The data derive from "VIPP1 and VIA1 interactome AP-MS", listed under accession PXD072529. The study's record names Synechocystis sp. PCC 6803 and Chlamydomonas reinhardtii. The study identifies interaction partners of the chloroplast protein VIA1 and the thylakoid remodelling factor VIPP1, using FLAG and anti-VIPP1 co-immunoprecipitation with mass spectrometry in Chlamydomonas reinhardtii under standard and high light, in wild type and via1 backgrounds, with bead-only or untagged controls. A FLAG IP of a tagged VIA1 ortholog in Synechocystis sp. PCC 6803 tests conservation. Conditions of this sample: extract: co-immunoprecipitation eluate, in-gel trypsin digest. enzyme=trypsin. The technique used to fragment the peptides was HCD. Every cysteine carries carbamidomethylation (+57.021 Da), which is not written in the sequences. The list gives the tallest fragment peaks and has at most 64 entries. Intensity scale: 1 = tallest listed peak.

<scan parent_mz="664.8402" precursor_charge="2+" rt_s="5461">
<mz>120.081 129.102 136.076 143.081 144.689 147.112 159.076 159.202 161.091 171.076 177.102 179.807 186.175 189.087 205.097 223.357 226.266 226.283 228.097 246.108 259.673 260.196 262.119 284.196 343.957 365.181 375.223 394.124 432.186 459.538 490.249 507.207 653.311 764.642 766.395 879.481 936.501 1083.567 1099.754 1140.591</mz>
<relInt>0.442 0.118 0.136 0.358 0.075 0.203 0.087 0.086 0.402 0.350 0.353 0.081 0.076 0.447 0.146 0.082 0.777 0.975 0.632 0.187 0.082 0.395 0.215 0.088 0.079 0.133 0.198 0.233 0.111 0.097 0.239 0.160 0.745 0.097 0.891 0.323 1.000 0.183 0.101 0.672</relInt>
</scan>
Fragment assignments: 147.112 (y1 +K) | 260.196 (y2 +L) | 375.223 (y3 +D) | 490.249 (y4 +D) | 653.311 (y5 +Y) | 766.395 (y6 +I) | 879.481 (y7 +L) | 936.501 (y8 +G) | 1083.567 (y9 +F) | 1140.591 (y10 +G) | 189.087 (b2 +ST) | 246.108 (b3 +G) | 129.102 (y1-H2O) | 171.076 (b2-H2O) | 228.097 (b3-H2O) | 432.186 (b5-H2O) | 161.091 (a2) | 159.076 (int TG) | 177.102 (int GF-CO) | 205.097 (int GF) | 262.119 (int GFG) | 284.196 (int GLI) | 394.124 (int YDD) | 507.207 (int IYDD) | 120.081 (imm. F) | 136.076 (imm. Y)
Proposed peptides:
  STGFGLIYDDLK, confident, 99%
Modified residues: none; Formula: C61H93N13O20; Monoisotopic mass: 1327.6660 Da; Matched intensity: 74%; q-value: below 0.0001; Measured neutral mass: 1327.666 Da; Residues the ladder does not order: S1-T2